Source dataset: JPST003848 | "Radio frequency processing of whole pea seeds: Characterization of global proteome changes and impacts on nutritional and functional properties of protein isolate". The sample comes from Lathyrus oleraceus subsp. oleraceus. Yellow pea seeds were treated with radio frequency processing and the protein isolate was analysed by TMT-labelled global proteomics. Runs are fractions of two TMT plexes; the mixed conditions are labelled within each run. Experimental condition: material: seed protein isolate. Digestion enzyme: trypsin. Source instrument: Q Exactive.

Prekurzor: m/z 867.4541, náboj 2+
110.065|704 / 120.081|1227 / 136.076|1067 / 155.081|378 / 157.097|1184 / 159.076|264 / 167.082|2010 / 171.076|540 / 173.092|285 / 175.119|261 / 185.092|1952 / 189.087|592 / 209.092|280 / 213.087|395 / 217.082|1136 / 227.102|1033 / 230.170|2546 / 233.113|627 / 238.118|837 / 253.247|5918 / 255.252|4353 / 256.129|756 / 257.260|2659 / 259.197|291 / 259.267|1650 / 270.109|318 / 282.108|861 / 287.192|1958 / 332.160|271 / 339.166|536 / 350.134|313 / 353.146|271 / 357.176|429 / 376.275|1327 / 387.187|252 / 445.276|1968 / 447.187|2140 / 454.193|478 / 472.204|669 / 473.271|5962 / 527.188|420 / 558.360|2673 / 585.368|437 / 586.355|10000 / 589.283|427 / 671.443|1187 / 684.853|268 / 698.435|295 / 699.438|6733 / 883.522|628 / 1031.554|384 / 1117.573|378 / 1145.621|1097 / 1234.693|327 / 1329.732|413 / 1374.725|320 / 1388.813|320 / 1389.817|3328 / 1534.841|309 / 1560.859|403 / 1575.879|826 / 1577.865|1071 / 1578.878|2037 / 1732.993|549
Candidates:
1. [TMT6plex]-GWLLPSFDPSATDV	very high
PTMs: a TMT 6/10/11-plex tag on the N-terminus
Precursor error: +3.5 ppm
Share of listed intensity explained: 50%
Bonds covered: 7 of 13
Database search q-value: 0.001
Observed mass: 1732.894 Da
Stretches of unproven order: P5-S6, F7-D8, P9-T12, D13-V14
Fragment annotation: 586.355 is b3, 699.438 is b4, 473.271 is b2, 558.360 is a3, 230.170 is cleaved tag, 447.187 is int. PSFD, 445.276 is a2, 287.192 is b1, 120.081 is Imm-F, 671.443 is a4, 1145.621 is b8, 238.118 is int. PSA-H2O, 256.129 is int. PSA, 472.204 is int. PSATD, 883.522 is b6, 233.113 is y2, 357.176 is int. PSAT, 589.283 is y6, 350.134 is int. SFD, 259.197 is a1, 332.160 is int. PSF, 387.187 is y4-H2O